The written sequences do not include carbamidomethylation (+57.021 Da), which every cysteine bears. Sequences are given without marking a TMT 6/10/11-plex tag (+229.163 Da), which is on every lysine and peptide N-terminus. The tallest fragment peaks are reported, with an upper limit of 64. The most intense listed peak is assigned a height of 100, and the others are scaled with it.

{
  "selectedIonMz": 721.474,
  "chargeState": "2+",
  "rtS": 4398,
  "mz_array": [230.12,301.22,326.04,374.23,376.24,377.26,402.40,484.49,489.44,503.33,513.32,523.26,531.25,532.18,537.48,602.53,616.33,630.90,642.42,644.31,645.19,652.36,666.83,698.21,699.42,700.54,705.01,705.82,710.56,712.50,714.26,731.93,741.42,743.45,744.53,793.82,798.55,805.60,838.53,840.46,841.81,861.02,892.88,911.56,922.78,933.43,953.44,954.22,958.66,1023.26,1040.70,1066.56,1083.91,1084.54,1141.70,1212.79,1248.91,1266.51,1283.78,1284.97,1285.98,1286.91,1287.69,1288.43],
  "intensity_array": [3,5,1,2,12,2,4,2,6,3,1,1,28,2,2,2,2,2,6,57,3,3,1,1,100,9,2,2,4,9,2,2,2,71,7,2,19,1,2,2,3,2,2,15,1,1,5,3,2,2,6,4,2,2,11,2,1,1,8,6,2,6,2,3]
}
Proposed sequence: ATELVPLLK [0.99]
Formula: C62[13C]8H122N12[15N]2O17 | Calculated monoisotopic mass: 1440.9321 Da | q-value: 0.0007 | Protein: Kinetochore-associated protein 1 (Kntc1, Q8C3Y4) | Position in protein: 1497-1505 | Taxon: Mus musculus | Stretches of unproven order: none
Assignments:
mz,ion
301.22,b1
376.24,y1
377.26,y1+i
402.40,b2
489.44,y2
503.33,a3
531.25,b3
532.18,b3+i
644.31,b4
645.19,b4+i
699.42,y4
700.54,y4+i
712.50,precursor-H2O(2+)
743.45,b5
744.53,b5+i
798.55,y5
840.46,b6
911.56,y6
953.44,b7
1040.70,y7
1066.56,b8
1141.70,y8

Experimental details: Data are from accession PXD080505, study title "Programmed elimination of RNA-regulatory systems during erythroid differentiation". The study covers Homo sapiens and Mus musculus. The study asks how the CTLH (GID) ubiquitin ligase complex, directed by YPEL5, eliminates RNA-regulatory proteins during late erythropoiesis. These runs are the 12 basic reversed-phase fractions of one TMT-multiplexed proteomics experiment on sorted blood reticulocytes, apparently comparing mice deficient in UBE2H or MAEA (CTLH pathway components) with controls. Sample conditions: material: sorted blood reticulocytes; method: TMT multiplexed, SPS-MS3 with FAIMS; fraction: BPRP fraction 02. The proteins had been digested by trypsin. Fragmentation was done with CID. Expect fragment mass errors of up to 0.5 m/z.